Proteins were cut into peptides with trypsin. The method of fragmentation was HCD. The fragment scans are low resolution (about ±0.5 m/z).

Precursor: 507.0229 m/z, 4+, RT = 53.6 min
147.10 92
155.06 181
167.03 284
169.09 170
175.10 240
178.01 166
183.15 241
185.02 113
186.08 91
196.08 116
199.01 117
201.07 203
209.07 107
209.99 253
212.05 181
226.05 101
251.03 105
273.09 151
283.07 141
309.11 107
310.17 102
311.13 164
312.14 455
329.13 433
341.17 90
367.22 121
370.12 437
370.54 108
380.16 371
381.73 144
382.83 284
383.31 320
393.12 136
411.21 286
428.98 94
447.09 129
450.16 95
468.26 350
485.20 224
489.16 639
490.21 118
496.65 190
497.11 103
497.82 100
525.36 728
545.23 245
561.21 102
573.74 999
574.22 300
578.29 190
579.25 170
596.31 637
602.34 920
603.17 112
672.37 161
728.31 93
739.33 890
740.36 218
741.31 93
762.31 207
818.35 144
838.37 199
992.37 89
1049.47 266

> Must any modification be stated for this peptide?
Yes. The peptide carries the following: carbamidomethylation on C17.

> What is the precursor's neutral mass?
By the relation M = (m/z − 1.00728) × 4, M is 2024.062 Da.

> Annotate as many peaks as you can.
175.10 y1
329.13 y3
489.16 y4
602.34 y5
739.33 y6
370.12 y6++
838.37 y7
992.37 y9
1049.47 y10
525.36 y10++
573.74 y11++
199.01 b2
312.14 b3
411.21 b4
468.26 b5
596.31 b6
311.13 y3-H2O
578.29 b6-H2O
490.21 y4 13C
603.17 y5 13C
740.36 y6 13C

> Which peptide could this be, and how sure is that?
  TPIVGQPSVPGGPVHLC(+57.02)PGR | 99%

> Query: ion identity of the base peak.
mz=573.74; ion=y11++; description=the last 11 residues (PGGPVHLCPGR), charge 2+